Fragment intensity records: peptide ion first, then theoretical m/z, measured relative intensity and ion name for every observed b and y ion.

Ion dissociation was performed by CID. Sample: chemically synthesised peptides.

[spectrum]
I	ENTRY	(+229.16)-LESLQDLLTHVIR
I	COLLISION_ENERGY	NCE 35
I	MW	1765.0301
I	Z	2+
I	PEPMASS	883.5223
288.203:2 <y2+>
343.254:12 <b1+>
387.271:3 <y3+>
472.297:27 <b2+>
524.330:11 <y4+>
559.329:15 <b3+>
625.378:15 <y5+>
672.413:14 <b4+>
690.390:16 <b10++>
712.399:2 <y12++>
738.462:11 <y6+>
739.924:13 <b11++>
796.466:14 <b12++>
800.472:14 <b5+>
851.546:100 <y7+>

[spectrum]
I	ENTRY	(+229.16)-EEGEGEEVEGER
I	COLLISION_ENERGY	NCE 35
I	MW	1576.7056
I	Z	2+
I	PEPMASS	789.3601
304.162:1 <y2+>
359.213:35 <b1+>
361.183:59 <y3+>
488.255:49 <b2+>
490.226:8 <y4+>
545.277:17 <b3+>
589.294:56 <y5+>
674.319:71 <b4+>
718.337:44 <y6+>
731.341:18 <b5+>
847.379:5 <y7+>
860.383:63 <b6+>
904.401:77 <y8+>
989.426:100 <b7+>
1033.443:8 <y9+>
1088.495:48 <b8+>
1090.465:71 <y10+>
1217.537:83 <b9+>
1219.507:37 <y11+>
1274.559:11 <b10+>
1403.601:40 <b11+>

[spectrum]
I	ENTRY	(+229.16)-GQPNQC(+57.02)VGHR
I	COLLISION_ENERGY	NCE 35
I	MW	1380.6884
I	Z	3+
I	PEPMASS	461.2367
156.593:2 <y2++>
175.119:24 <y1+>
185.103:2 <y3++>
234.638:11 <y4++>
287.192:5 <b1+>
312.178:8 <y2+>
314.653:11 <y5++>
369.199:95 <y3+>
378.682:28 <y6++>
415.250:100 <b2+>
435.704:15 <y7++>
468.268:41 <y4+>
484.230:23 <y8++>
512.303:3 <b3+>
548.259:7 <y9++>
604.296:23 <b9++>
626.346:30 <b4+>
628.298:57 <y5+>
754.405:15 <b5+>
756.357:21 <y6+>
870.400:2 <y7+>
914.435:3 <b6+>

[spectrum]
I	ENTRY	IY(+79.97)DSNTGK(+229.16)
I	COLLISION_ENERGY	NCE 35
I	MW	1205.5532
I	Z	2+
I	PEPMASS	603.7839
357.121:45 <b2+>
376.276:23 <y1+>
433.297:100 <y2+>
472.148:39 <b3+>
534.345:65 <y3+>
547.242:6 <y7++>
559.180:28 <b4+>
648.388:33 <y4+>
673.223:30 <b5+>
735.420:24 <y5+>
774.271:27 <b6+>
831.292:4 <b7+>
850.447:55 <y6+>
1093.476:3 <y7+>

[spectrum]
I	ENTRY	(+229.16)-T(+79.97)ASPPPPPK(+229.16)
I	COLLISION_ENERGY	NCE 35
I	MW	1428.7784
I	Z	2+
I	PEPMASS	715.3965
376.276:1 <y1+>
411.184:3 <b1+>
431.273:2 <y6++>
473.328:3 <y2+>
482.221:1 <b2+>
569.253:15 <b3+>
570.381:6 <y3+>
666.306:100 <b4+>
667.434:28 <y4+>
764.487:8 <y5+>
860.412:2 <b6+>
861.540:46 <y6+>
948.572:4 <y7+>
1019.609:3 <y8+>

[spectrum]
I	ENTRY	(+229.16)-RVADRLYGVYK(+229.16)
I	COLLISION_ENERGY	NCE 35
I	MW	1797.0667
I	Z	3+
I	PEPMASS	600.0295
336.206:11 <b4++>
376.276:27 <y1+>
386.271:13 <b1+>
414.256:15 <b5++>
429.750:5 <y5++>
470.798:4 <b6++>
485.340:2 <b2+>
486.292:5 <y6++>
539.339:40 <y2+>
552.330:13 <b7++>
556.377:16 <b3+>
564.342:82 <y7++>
580.841:100 <b8++>
621.856:15 <y8++>
630.375:7 <b9++>
638.407:9 <y3+>
657.374:7 <y9++>
671.404:73 <b4+>
695.429:24 <y4+>
706.909:49 <y10++>
711.906:18 <b10++>
858.492:15 <y5+>
971.576:16 <y6+>
1127.677:2 <y7+>